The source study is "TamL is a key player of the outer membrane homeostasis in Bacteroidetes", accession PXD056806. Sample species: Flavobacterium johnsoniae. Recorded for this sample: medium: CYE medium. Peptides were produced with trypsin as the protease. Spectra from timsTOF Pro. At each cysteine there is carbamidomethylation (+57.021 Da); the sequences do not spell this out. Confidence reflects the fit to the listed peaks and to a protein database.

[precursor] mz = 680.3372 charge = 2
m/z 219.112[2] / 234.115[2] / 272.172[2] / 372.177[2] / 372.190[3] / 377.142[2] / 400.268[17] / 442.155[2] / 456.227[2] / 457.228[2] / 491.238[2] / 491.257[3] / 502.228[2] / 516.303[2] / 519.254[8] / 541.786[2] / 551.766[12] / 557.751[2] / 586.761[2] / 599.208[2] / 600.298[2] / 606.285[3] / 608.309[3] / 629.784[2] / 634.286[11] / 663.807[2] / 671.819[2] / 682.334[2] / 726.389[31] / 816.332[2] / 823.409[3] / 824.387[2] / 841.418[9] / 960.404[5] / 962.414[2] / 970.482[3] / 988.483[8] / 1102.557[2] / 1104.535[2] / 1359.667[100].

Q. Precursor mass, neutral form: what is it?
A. The calculation (m/z − 1.00728) × 2 returns 1358.660 Da.

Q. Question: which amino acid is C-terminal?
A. K (lysine).

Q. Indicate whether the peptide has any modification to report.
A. No, none.

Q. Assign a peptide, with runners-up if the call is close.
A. SGINFDPNDPRK
ID confidence: 0.99

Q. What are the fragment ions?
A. precursor 1359.667, y6 726.389, y3 400.268, y9 2+ 551.766, b6 634.286, y7 841.418, b5 519.254, y8 988.483, b9 960.404, b4 372.190, a6 606.285, y7-H2O 823.409, y10 2+ 608.309, y8-H2O 970.482, b5-NH3 502.228, precursor-NH3 2+ 671.819, y7-NH3 824.387, internal NFD 377.142, internal DPND 442.155